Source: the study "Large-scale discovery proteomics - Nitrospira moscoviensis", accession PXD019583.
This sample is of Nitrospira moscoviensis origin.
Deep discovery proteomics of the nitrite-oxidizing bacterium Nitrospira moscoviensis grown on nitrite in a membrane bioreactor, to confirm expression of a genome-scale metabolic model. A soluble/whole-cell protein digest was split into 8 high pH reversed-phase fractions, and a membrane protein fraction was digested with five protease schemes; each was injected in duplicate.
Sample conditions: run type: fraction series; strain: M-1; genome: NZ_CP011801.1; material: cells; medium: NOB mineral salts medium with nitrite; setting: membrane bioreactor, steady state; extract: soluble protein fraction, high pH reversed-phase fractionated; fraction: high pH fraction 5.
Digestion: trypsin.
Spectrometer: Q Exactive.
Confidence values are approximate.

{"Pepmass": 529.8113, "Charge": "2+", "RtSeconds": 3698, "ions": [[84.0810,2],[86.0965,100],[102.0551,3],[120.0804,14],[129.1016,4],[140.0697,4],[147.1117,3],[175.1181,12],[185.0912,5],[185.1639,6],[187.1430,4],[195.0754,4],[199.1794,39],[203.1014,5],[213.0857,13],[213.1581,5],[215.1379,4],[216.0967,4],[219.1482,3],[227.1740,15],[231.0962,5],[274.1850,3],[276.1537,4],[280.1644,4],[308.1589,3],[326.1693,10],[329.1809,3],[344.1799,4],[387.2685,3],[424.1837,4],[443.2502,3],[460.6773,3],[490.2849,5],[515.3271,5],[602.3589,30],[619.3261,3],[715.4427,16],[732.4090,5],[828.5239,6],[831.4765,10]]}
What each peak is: 86.0965 [imm. L/I]; 102.0551 [a1+]; 175.1181 [y1+]; 185.1639 [int IV-CO]; 187.1430 [int TL-CO]; 203.1014 [a2+]; 213.0857 [b2-H2O+]; 213.1581 [int IV]; 215.1379 [int TL]; 216.0967 [int SQ]; 231.0962 [b2+]; 274.1850 [y2+]; 326.1693 [b3-H2O+]; 329.1809 [int LSQ]; 344.1799 [b3+]; 387.2685 [y3+]; 515.3271 [y4+]; 602.3589 [y5+]; 715.4427 [y6+]; 828.5239 [y7+]
Proposed sequence: ETLLSQIVR, high
Modified residues: none; Elemental formula: C46H83N13O15; Calculated mass: 1057.6132 Da; Taxon: Nitrospira moscoviensis; Order taken from the database: E1-T2
Likely also present: LIVLETLEK (2+, m/z 529.33): 147.1117 [y1+]; 227.1740 [b2+]; 276.1537 [y2+]; 490.2849 [y4+]; 619.3261 [y5+]; 732.4090 [y6+]; 831.4765 [y7+]